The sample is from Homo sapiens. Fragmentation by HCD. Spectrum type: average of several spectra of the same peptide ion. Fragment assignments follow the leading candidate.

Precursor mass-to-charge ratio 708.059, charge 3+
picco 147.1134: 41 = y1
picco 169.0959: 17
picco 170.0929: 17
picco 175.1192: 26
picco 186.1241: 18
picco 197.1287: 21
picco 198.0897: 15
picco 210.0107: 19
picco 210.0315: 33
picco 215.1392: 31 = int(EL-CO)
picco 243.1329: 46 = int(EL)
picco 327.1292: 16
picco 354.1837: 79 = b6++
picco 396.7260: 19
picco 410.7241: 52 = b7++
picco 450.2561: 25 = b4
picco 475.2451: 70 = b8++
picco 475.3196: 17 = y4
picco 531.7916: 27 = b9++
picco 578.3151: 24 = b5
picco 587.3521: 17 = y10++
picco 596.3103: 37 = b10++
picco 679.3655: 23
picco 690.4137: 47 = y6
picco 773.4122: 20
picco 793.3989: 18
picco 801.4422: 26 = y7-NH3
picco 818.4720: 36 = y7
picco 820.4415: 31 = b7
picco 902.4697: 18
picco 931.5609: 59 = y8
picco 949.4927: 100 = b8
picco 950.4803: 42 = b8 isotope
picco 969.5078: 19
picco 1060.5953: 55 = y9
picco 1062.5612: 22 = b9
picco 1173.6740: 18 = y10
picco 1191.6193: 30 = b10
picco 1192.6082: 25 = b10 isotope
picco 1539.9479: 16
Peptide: RHGVQELEIELQSQLSKK
Estimated probability: 99%
Runners-up: none close
Formula: C91H156N28O30
Calculated monoisotopic mass: 2121.1542 Da
Explained intensity: 75%
Protein: Keratin, type I cytoskeletal 9 (KRT9, P35527)
Species: Homo sapiens